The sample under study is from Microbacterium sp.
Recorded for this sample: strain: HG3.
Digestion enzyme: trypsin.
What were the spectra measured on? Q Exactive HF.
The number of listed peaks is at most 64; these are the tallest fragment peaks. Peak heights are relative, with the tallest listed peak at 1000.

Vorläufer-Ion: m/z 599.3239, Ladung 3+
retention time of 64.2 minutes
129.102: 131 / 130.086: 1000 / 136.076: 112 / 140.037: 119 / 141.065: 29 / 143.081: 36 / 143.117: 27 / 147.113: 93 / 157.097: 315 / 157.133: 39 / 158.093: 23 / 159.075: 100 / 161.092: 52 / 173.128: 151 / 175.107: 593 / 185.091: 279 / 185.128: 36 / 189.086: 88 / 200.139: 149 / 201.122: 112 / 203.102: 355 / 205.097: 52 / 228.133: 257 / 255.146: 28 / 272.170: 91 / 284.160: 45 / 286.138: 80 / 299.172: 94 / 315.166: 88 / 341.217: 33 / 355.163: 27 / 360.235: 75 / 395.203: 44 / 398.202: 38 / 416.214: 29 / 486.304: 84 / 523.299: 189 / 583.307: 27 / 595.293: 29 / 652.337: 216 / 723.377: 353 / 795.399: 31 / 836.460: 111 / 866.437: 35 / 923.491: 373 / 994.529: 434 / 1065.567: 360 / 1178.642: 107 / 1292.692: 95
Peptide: TTTSINLAASLAEYGRK, confident, 99%
Modified residues: none
Formula: C77H130N22O27
Precursor error: +1.3 ppm
Explained intensity: 86%
Cleavages seen: 12 of 16
Order not fixed by the main ion series: T3-I5, G15-R16
Annotated peaks: y_1-H2O+ 129.102, y_1-NH3+ 130.086, Imm-Y 136.076, internal AS-H2O 141.065, internal AA 143.081, y_1+ 147.113, internal LA-CO 157.133, internal AS 159.075, internal TS-CO 161.092, internal SI-CO 173.128, a_2+ 175.107, b_2-H2O+ 185.091, internal LA 185.128, internal TS 189.086, internal IN-CO 200.139, internal SI 201.122, b_2+ 203.102, internal IN 228.133, b_3-H2O+ 286.138, internal NLA 299.172, internal SIN 315.166, internal INL 341.217, y_3+ 360.235, internal TSIN 416.214, y_4+ 523.299, y_5+ 652.337, y_6+ 723.377, y_7+ 836.460, y_8+ 923.491, y_9+ 994.529, y_10+ 1065.567, y_11+ 1178.642, y_12+ 1292.692